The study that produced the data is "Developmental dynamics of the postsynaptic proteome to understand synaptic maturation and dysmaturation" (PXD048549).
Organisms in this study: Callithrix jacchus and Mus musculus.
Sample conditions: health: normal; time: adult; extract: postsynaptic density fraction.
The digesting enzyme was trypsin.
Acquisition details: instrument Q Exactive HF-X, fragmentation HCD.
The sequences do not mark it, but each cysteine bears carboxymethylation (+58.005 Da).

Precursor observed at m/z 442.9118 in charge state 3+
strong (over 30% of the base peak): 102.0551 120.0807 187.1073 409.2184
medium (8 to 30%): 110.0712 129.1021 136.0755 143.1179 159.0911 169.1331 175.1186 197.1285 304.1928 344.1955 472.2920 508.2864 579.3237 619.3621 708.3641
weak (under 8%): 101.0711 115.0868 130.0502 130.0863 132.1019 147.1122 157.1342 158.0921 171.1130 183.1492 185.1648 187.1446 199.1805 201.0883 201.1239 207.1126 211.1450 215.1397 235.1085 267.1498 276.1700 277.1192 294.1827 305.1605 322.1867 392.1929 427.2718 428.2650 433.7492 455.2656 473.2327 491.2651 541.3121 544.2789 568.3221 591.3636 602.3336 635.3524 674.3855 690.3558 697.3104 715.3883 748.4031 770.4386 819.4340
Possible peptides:
1. KFPVFEAVSFR 99%
Modifications: none
Elemental formula: C65H95N15O15
Theoretical neutral mass: 1325.7132 Da
Precursor mass error: +0.3 ppm
Matched intensity: 73%
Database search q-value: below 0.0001
Measured neutral mass: 1325.714 Da
What each peak is: 102.0551 = immonium E, 120.0807 = immonium F, 143.1179 = AV-CO internal, 158.0921 = y1-NH3, 169.1331 = PV-CO internal, 171.1130 = AV internal, 175.1186 = y1, 187.1073 = VS internal, 197.1285 = PV internal, 201.0883 = EA internal, 207.1126 = SF-CO internal, 235.1085 = SF internal, 276.1700 = b2, 277.1192 = FE internal, 305.1605 = y2-NH3, 322.1867 = y2, 344.1955 = FPV internal, 392.1929 = y3-NH3, 409.2184 = y3, 455.2656 = b4-NH3, 472.2920 = b4, 491.2651 = y4-NH3, 508.2864 = y4, 544.2789 = PVFEA internal, 579.3237 = y5, 591.3636 = a5, 602.3336 = b5-NH3, 619.3621 = b5, 690.3558 = y6-H2O, 708.3641 = y6, 748.4031 = b6, 819.4340 = b7